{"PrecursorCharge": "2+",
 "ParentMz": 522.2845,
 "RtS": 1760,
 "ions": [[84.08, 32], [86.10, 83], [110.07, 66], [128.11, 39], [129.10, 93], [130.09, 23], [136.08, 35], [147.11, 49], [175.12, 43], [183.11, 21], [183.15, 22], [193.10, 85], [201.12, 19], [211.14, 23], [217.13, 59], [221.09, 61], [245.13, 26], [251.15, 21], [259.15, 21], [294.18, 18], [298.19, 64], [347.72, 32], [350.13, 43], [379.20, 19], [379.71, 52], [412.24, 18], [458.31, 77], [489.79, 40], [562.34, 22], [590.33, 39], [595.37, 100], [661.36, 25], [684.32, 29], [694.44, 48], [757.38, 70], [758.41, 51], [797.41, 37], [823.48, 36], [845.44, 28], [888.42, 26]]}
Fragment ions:
mz,ion
86.10,L/I immonium
110.07,H immonium
136.08,Y immonium
175.12,y1
193.10,a2
221.09,b2
298.19,y5^2
347.72,y6^2
350.13,b3
412.24,y7^2
458.31,y4
595.37,y5
694.44,y6
823.48,y7
Candidate sequences: {"GYEVHGLLR": 0.99}
Modifications: none
Error: -1.5 ppm
Share of listed intensity explained: 47%
Bond coverage: 5 of 8
Protein: GDP-mannose 4,6-dehydratase (gmd, A0A0H5B1J6)
Position in protein: 27-35
Order not fixed by the main ion series: G1-Y2, G6-L8
Probably mixed in: LSSPATLNSR, charge 2, m/z 523.28; its peaks: b2 201.12, y5 590.33, y6 661.36, y7 758.41, y8 845.44

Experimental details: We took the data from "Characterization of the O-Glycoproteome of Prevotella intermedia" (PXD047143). The sample originates from Prevotella intermedia ATCC 25611 = DSM 20706. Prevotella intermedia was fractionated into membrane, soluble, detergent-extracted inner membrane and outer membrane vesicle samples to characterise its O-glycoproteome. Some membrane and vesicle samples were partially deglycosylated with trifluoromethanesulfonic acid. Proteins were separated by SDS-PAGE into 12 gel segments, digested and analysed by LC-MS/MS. Sample conditions: strain: ATCC 25611. Enzyme: trypsin. Instrument | Orbitrap Fusion Lumos.